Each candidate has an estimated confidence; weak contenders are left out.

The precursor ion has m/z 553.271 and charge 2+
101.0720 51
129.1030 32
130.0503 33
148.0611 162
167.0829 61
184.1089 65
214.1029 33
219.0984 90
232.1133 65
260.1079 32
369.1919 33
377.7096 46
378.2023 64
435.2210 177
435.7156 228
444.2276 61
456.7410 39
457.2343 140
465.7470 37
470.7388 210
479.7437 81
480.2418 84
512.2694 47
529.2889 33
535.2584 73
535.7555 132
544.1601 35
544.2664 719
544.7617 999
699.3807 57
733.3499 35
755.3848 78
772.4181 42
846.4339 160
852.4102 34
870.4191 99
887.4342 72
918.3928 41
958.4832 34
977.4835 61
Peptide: QMLRKDDAE
Confidence in the match: 99%
Modifications: none | Molecular formula: C44H76N14O17S | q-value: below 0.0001
Labelled peaks: y1 (148.0611), y2 (219.0984), y6 (733.3499), y7 (846.4339), y8 (977.4835), b2 (260.1079), b4 (529.2889), b6 (772.4181), b7 (887.4342), b7++ (444.2276), b8 (958.4832), b8++ (479.7437), y1-H2O (130.0503), y8-H2O++ (480.2418), b4-NH3 (512.2694), b6-NH3 (755.3848), b6-H2O++ (377.7096), b6-NH3++ (378.2023), b7-NH3 (870.4191), b7-H2O++ (435.2210), b7-NH3++ (435.7156), b8-H2O++ (470.7388), a1 (101.0720), a2 (232.1133), precursor-H2O++ (544.2664), precursor-NH3++ (544.7617)

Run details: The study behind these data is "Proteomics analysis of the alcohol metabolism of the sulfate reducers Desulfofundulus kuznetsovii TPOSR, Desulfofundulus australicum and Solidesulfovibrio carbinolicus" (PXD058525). Experimental condition: material: cells; genotype: wild type; treatment: electron donor: methanol; dose: 20 mM; medium: sulfate basal medium with cobalt and vitamin B12; time: mid-exponential phase. Proteolysis was carried out with trypsin. Instrument = Orbitrap Exploris 480; fragmentation = HCD.